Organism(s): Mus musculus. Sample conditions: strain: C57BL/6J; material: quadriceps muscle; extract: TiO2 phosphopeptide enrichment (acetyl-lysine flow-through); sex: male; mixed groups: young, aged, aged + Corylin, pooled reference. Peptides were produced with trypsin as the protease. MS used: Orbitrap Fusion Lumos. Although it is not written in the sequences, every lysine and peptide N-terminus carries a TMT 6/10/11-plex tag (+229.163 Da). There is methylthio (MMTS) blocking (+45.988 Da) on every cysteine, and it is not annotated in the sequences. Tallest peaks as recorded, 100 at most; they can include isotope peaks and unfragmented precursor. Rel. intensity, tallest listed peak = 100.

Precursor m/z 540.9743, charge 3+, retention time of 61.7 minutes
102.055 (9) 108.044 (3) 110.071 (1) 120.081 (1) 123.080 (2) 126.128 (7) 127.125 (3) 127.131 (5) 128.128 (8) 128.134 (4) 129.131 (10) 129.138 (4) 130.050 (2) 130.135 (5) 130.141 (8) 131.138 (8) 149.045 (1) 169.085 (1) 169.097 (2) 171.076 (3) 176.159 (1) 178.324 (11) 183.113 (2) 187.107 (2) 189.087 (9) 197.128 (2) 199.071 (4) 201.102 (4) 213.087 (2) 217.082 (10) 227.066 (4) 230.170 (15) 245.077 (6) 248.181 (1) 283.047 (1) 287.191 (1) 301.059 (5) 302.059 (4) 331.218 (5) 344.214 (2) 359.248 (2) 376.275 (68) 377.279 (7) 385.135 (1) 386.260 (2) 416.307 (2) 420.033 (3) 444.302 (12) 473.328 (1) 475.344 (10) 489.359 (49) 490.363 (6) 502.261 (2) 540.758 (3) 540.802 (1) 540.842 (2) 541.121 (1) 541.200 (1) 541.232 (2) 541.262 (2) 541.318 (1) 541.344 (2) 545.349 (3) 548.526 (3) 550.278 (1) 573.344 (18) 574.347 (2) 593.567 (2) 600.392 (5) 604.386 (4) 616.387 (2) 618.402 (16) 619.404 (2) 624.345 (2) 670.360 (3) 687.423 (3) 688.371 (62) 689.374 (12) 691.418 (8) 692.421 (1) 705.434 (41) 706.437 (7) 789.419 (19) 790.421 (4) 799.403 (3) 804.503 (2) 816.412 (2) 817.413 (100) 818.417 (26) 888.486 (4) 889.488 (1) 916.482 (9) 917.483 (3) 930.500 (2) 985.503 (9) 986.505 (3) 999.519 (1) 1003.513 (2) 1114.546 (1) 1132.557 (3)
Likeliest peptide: TLEDQ[Deamidated]VSELK [high, 99%]
Modifications: deamidation on Q5; Molecular formula: C65[13C]8H123N13[15N]2O25; Monoisotopic mass: 1619.9024 Da
Fragment ions: 102.055 is imm E, 126.128 is reporter, 127.125 is reporter, 127.131 is reporter, 128.128 is reporter, 128.134 is reporter, 129.131 is reporter, 129.138 is reporter, 130.135 is reporter, 130.141 is reporter, 131.138 is reporter, 169.097 is int. VS-18, 187.107 is int. VS, 189.087 is int. SE-28, 199.071 is int. SE-18, 217.082 is int. SE, 227.066 is int. ED-18, 230.170 is whole tag, 245.077 is int. ED, 331.218 is b1, 344.214 is y4-18^2, 359.248 is y1-17, 376.275 is y1, 377.279 is y1 iso1, 416.307 is a2, 444.302 is b2, 489.359 is y2, 490.363 is y2 iso1, 545.349 is a3, 573.344 is b3, 574.347 is b3 iso1, 600.392 is y3-18, 618.402 is y3, 619.404 is y3 iso1, 670.360 is b4-18, 687.423 is y4-18, 688.371 is b4, 689.374 is b4 iso1, 705.434 is y4, 706.437 is y4 iso1, 789.419 is a5, 790.421 is a5 iso1, 799.403 is b5-18, 804.503 is y5, 817.413 is b5, 818.417 is b5 iso1, 888.486 is a6, 889.488 is a6 iso1, 916.482 is b6, 917.483 is b6 iso1, 985.503 is b7-18, 986.505 is b7-18 iso1, 1003.513 is b7, 1114.546 is b8-18, 1132.557 is b8